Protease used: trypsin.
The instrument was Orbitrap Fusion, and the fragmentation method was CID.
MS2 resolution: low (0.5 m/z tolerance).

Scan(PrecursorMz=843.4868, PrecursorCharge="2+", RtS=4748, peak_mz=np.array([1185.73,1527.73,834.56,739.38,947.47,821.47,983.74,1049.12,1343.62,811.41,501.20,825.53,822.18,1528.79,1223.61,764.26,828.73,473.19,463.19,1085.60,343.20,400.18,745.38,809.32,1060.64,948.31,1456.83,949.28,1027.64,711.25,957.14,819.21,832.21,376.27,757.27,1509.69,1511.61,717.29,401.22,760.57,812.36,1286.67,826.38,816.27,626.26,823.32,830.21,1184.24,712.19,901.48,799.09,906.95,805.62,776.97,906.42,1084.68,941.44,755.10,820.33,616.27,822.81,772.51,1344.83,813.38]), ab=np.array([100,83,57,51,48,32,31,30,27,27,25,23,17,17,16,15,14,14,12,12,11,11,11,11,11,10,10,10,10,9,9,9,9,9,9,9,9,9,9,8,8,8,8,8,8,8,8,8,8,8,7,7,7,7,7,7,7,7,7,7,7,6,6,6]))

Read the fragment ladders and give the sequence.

The precursor has m/z 843.4868 and charge 2+, which gives a neutral mass of 1684.959 Da.

y ions read from the C-terminal end; the starting point is water plus a proton (19.018):
y1 376.27: +357.25 = K(+229.16)
y2 463.19: +86.92 = S
y3 626.26: +163.07 = Y
y4 739.38: +113.12 = L/I
y6 941.44: +202.06 = a gap that could be A + M, or D + S, or T + T
y8 1185.73: +244.29 = a gap that could be D + E, or F + P, or L/I + M, or M(+15.99) + P
y9 1286.67: +100.94 = T
y10 1343.62: +56.95 = G
From the last y ion to the intact peptide (MH+): 342.35 = L/I with the terminal +229.16

In the b series, reading runs from the N-terminus and begins at a proton (1.007):
b1 343.20: +342.19 = L/I with the terminal +229.16
b2 400.18: +56.98 = G
b3 501.20: +101.02 = T
b5 745.38: +244.18 = a gap that could be D + E, or F + P, or L/I + M, or M(+15.99) + P
b7 947.47: +202.09 = a gap that could be A + M, or D + S, or T + T
b8 1060.64: +113.17 = L/I
b9 1223.61: +162.97 = Y
From the end of the b ladder to the whole peptide (MH+, less water): 444.35 = a gap that could be K(+229.16) + S

What the steps support is [+229.1629]-LGT[244.18][202.09]LYSK[+229.1629]; they leave the rest open. Each L may be isoleucine.

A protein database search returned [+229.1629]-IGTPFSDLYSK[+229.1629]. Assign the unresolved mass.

244.18 Da is PF, whose residues add up to 244.121.
202.09 Da is SD, whose residues add up to 202.059.
The whole peptide comes to 1684.944 Da, against 1684.959 measured.

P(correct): 0.99
Assignments:
b1	343.20
y1	376.27
b2	400.18
y2	463.19
a3	473.19
b3	501.20
y3	626.26
y4	739.38
b5	745.38
precursor-H2O(2+)	834.56
y6	941.44
b7	947.47
b7 iso1	948.31
b8	1060.64
y8	1185.73
b9	1223.61
y9	1286.67
y10	1343.62